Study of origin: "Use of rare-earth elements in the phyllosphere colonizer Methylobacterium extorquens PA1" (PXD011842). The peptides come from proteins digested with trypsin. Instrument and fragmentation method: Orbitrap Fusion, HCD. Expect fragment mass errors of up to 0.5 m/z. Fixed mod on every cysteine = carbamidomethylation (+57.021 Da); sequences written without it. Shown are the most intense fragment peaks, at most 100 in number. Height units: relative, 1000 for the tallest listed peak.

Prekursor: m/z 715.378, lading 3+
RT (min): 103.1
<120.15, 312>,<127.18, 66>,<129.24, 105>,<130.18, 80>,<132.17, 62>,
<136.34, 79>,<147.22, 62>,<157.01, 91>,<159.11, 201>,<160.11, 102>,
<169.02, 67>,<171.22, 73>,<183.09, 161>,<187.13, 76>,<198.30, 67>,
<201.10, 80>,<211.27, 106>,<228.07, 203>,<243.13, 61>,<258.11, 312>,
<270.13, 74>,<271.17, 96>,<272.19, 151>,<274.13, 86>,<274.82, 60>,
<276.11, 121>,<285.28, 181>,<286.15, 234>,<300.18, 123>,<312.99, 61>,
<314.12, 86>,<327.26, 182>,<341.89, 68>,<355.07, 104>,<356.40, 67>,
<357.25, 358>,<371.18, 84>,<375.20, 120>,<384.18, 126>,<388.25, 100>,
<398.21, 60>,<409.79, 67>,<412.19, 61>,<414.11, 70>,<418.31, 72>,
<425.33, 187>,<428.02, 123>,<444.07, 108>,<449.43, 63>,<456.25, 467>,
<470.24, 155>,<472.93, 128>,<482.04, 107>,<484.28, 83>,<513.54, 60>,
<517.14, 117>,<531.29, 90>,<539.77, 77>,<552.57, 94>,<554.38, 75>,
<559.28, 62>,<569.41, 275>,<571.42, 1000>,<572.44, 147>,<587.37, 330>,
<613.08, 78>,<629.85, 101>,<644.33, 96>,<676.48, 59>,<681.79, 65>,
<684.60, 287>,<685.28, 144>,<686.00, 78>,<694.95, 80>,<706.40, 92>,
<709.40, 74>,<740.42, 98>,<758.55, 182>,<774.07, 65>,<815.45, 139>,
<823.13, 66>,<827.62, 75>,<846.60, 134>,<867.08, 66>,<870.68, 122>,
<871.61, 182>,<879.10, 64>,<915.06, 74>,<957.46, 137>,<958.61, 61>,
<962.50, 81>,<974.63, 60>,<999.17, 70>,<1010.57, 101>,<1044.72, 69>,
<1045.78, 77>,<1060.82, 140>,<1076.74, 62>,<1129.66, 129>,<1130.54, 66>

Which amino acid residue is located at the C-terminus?
The residue is lysine (K).

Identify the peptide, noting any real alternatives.
VWAIVGNFQDGSWIPVVEK
Estimated confidence: very strong

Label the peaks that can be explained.
y5: 571.42
y4-18: 456.25
b3: 357.25
a2: 258.11
imm. F: 120.15
y6: 684.60
b5: 569.41
b2: 286.15
imm. W: 159.11
b4: 470.24
y5 isotope: 572.44
y8: 957.46
y10: 1129.66
y7: 870.68
y2: 276.11
y3: 375.20
y1-18: 129.24
b7: 740.42
y5-17: 554.38
y1: 147.22
y8 isotope: 958.61

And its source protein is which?
MxaD family protein (TK0001_4135, A0A2N9ATS0), residues 53 to 71; number of other genes with the same peptide: 2.

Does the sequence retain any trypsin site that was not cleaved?
No missed sites.

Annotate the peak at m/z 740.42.
The peak at m/z 740.42 is assigned to b7, which represents the first 7 residues (VWAIVGN), charge 1+.